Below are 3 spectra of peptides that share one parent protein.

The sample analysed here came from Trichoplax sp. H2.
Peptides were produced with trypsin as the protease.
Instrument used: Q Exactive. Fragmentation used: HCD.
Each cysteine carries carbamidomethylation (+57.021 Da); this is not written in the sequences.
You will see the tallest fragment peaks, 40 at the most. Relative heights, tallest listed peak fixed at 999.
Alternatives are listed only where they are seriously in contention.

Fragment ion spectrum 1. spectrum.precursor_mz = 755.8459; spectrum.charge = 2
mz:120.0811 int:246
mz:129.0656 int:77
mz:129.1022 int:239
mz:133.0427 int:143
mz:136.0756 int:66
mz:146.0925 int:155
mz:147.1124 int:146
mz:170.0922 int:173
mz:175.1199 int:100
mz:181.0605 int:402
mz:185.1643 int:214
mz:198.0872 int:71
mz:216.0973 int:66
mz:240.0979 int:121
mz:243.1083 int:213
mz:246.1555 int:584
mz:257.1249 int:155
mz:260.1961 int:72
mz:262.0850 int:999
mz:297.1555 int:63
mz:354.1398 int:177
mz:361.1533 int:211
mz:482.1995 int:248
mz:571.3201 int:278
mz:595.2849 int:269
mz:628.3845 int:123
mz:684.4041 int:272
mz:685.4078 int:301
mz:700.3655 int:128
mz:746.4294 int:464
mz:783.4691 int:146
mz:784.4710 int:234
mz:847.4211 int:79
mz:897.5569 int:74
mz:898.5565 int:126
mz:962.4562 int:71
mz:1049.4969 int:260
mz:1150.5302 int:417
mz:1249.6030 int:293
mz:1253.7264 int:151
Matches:
1) NM(+15.99)VTSDFEPLDAR (0.99)
Ion assignments:
y1 175.1199
y2 246.1555
y5 571.3201
y6 700.3655
y7 847.4211
y8 962.4562
y9 1049.4969
y11 1249.6030
b2 262.0850
b3 361.1533
b2-64 198.0872
b3-64 297.1555
imm F 120.0811

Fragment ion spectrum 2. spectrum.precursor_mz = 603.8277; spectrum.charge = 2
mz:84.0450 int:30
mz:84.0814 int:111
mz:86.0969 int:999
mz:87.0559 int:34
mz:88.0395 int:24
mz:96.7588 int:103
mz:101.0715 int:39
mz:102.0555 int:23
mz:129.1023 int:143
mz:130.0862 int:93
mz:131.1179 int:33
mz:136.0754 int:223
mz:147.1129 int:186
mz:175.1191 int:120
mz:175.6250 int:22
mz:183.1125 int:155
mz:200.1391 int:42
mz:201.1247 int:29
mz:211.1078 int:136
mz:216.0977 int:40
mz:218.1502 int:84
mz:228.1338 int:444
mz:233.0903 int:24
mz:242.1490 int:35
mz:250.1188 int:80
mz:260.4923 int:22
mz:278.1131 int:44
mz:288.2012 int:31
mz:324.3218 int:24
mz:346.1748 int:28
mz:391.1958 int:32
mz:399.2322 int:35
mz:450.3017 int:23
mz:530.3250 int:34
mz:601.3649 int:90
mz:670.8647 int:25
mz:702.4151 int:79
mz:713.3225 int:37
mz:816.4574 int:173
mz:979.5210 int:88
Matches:
1) LNYNTAIQAAK (0.99)
Ion assignments:
y1 147.1129
y2 218.1502
y5 530.3250
y6 601.3649
y7 702.4151
y8 816.4574
y9 979.5210
b2 228.1338
b3 391.1958
y1-18 129.1023
y1-17 130.0862
y2-17 201.1247
y4-18 399.2322
b2-17 211.1078
a2 200.1391
internal NT 216.0977
internal IQ 242.1490
internal NY-28 250.1188
internal NY 278.1131
imm Q-17 84.0450
imm K-17 84.0814
imm L/I 86.0969
imm N 87.0559
imm Q 101.0715
imm Y 136.0754

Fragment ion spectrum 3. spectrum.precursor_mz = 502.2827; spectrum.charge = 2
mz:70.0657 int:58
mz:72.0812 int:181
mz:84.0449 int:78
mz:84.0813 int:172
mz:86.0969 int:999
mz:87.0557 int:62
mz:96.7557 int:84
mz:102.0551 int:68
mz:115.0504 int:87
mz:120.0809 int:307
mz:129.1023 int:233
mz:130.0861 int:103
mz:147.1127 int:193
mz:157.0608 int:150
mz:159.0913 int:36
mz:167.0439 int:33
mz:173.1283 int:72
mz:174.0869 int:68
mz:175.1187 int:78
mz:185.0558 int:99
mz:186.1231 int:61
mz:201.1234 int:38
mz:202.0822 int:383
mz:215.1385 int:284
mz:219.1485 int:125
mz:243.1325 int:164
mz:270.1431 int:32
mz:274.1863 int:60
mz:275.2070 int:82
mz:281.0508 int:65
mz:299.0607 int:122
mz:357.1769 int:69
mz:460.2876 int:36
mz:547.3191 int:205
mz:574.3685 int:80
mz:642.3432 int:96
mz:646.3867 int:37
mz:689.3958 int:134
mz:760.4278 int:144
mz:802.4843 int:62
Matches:
1) SNIDWLKK (0.99)
Ion assignments:
y1 147.1127
y2 275.2070
y4 574.3685
y5 689.3958
y6 802.4843
b2 202.0822
y1-18 129.1023
y1-17 130.0861
b2-17 185.0558
a2 174.0869
imm K-17 84.0813
imm L/I 86.0969
imm N 87.0557
imm W 159.0913

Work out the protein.
Aminopeptidase (TRIADDRAFT_36517, B3S7T8, Trichoplax adhaerens).

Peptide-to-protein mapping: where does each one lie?
NMVTSDFEPLDAR (127-139), LNYNTAIQAAK (673-683), SNIDWLKK (852-859).

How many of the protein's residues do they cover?
The peptides include 32 of the 874 residues of the protein (4%).